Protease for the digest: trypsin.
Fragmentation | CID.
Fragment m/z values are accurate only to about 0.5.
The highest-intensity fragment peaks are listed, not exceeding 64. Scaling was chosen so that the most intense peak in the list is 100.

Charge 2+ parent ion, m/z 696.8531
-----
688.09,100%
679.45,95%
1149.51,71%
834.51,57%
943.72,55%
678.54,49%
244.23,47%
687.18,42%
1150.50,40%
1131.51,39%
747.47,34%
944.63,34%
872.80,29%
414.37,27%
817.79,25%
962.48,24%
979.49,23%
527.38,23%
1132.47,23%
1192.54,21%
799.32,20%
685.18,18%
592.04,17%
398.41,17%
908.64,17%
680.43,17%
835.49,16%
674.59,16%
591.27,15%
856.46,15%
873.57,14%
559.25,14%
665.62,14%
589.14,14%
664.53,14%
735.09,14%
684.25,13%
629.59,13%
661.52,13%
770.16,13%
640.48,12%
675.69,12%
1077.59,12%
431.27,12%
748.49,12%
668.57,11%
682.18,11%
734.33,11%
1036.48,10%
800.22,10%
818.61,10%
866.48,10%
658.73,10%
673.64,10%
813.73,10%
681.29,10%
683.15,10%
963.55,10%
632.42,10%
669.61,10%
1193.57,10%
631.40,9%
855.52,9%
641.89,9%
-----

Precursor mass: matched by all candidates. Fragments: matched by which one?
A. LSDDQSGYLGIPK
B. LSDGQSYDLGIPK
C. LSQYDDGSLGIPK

Choice A (LSDDQSGYLGIPK).

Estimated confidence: 99%
Peak assignments: y2 +PK = 244.23, y4 +GI = 414.37, y5 +L = 527.38, y7 +GY = 747.47, y8 +S = 834.51, y10 +DQ = 1077.59, y11 +D = 1192.54, y12²⁺ +S = 640.48, b4 = 431.27, b5 +Q = 559.25, b8 +SGY = 866.48, b9 +L = 979.49, b10 +G = 1036.48, b11 +I = 1149.51, b11-H2O = 1131.51, y9 or b9-NH3 = 962.48, parent-H2O²⁺ = 688.09, y7 iso1 = 748.49, y8 iso1 = 835.49, b11-H2O iso1 = 1132.47, b11 iso1 = 1150.50, y11 iso1 = 1193.57